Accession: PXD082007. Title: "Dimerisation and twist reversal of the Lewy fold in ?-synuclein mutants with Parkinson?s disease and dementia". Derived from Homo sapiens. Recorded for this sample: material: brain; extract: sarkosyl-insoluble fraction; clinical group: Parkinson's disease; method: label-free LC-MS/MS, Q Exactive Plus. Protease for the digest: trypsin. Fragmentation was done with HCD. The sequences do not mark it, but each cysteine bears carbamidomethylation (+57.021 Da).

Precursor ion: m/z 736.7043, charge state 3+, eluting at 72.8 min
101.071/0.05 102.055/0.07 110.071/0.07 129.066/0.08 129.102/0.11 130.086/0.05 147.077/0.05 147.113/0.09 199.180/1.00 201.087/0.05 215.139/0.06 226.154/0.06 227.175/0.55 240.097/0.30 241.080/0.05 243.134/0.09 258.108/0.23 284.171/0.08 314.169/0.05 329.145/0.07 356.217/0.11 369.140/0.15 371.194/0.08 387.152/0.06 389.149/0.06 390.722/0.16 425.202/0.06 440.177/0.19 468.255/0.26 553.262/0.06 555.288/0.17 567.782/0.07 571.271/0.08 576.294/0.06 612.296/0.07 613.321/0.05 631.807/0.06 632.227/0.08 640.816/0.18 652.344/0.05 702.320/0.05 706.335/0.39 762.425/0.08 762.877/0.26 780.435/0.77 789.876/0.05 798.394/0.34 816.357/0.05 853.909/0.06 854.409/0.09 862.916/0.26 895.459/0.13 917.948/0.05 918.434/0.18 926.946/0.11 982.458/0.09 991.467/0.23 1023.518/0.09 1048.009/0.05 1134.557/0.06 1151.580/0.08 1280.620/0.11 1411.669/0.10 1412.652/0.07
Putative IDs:
  LLEQEALMEQQDPKSPSHK | 0.99
Precursor mass error: +0.8 ppm
Cleavages seen: 16 of 18
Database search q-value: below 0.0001
Ion assignments: 147.113 (y1), 284.171 (y2), 468.255 (y4), 555.288 (y5), 780.435 (y7), 390.722 (y7++), 895.459 (y8), 1023.518 (y9), 1151.580 (y10), 576.294 (y10++), 1280.620 (y11), 640.816 (y11++), 1411.669 (y12), 706.335 (y12++), 762.877 (y13++), 798.394 (y14++), 862.916 (y15++), 926.946 (y16++), 991.467 (y17++), 1048.009 (y18++), 227.175 (b2), 356.217 (b3), 613.321 (b5), 129.102 (y1-H2O), 130.086 (y1-NH3), 762.425 (y7-H2O), 1134.557 (y10-NH3), 567.782 (y10-NH3++), 631.807 (y11-H2O++), 789.876 (y14-NH3++), 853.909 (y15-H2O++), 854.409 (y15-NH3++), 917.948 (y16-H2O++), 918.434 (y16-NH3++), 982.458 (y17-H2O++), 199.180 (a2), 201.087 (internal-EA), 215.139 (internal-LE-CO), 226.154 (internal-PK), 240.097 (internal-EQ-H2O), 243.134 (internal-LE), 258.108 (internal-EQ), 314.169 (internal-EAL), 329.145 (internal-QEA), 369.140 (internal-EQE-H2O), 371.194 (internal-LEQ), 387.152 (internal-EQE), 389.149 (internal-MEQ), 101.071 (immonium Q), 102.055 (immonium E), 110.071 (immonium H)